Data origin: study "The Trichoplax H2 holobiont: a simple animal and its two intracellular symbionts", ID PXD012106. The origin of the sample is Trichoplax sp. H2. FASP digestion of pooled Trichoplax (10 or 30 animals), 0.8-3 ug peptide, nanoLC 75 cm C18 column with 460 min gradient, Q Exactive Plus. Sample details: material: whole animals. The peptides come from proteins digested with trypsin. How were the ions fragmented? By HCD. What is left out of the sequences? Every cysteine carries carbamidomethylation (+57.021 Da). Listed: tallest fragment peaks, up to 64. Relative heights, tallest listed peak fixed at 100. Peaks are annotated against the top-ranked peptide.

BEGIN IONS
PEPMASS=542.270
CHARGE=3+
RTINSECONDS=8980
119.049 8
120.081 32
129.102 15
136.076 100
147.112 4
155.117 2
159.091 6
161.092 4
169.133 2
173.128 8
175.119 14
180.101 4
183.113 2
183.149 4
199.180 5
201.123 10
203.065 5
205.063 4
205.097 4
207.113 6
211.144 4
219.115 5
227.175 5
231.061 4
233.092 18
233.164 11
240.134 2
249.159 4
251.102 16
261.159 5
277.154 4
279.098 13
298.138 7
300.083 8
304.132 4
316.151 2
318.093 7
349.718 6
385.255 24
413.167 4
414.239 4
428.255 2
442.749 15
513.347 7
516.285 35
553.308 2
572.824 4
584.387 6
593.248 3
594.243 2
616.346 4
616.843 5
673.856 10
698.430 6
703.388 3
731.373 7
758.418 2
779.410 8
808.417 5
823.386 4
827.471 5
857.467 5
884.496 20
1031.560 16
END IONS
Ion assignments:
- imm F, 120.08
- imm Y, 136.08
- int SI-CO, 173.13
- y1, 175.12
- int SI-H2O, 183.11
- int PI-CO, 183.15
- int SI, 201.12
- int DS, 203.07
- int FG, 205.10
- int PI, 211.14
- int DD, 231.06
- int IF-CO, 233.16
- a2, 251.10
- int IF, 261.16
- b2, 279.10
- int DSI-H2O, 298.14
- int DDS-H2O, 300.08
- int DSI, 316.15
- int DDS, 318.09
- y6(2+), 349.72
- y3, 385.26
- y7(2+), 414.24
- y8(2+), 442.75
- y4, 513.35
- y9(2+), 516.29
- y10(2+), 572.82
- y5, 584.39
- b5, 594.24
- y11(2+), 616.35
- y11(2+) M+1, 616.84
- y12(2+), 673.86
- y6, 698.43
- y13(2+), 731.37
- y7, 827.47
- y8, 884.50
- y9, 1031.56
Possible identities: {"YDDSIFGENAKPIR": 0.99}
PTMs: none
Monoisotopic mass: 1623.7893 Da
Backbone bonds with an ion: 12 of 13
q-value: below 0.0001
Protein: FAD/NAD(P)-binding domain-containing protein (TRIADDRAFT_31061, B3S8E7)
Location: 327-340
Measured neutral mass: 1623.788 Da